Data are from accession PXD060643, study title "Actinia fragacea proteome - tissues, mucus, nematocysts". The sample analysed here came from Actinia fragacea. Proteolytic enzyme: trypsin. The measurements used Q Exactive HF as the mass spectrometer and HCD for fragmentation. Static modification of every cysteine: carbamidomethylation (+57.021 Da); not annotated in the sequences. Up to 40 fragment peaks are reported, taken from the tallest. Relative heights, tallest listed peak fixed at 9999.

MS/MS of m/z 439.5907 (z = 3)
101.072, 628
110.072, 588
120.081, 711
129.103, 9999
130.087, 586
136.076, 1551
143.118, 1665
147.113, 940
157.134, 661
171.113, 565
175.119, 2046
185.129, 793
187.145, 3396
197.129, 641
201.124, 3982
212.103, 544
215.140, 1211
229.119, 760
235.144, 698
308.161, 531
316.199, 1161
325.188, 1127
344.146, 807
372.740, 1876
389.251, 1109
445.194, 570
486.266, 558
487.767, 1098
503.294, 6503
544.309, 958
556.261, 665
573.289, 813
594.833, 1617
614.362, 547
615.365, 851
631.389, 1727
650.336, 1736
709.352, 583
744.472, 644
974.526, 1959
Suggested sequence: KTIDDLKNTIR (99%)
Formula: C56H101N17O19; Theoretical neutral mass: 1315.7460 Da; Cleavages seen: 8 of 10; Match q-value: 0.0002; From protein: Major antigen-like (LOC116302485, A0A6P8ILG1); Location: 577-587
Peaks accounted for: 175.12 = y_1, 389.25 = y_3, 503.29 = y_4, 631.39 = y_5, 316.20 = y_5²⁺, 744.47 = y_6, 372.74 = y_6²⁺, 974.53 = y_8, 487.77 = y_8²⁺, 544.31 = y_9²⁺, 594.83 = y_10²⁺, 573.29 = b_5, 486.27 = y_4-NH3, 614.36 = y_5-NH3, 556.26 = b_5-NH3, 344.15 = internal-IDD, 445.19 = internal-TIDD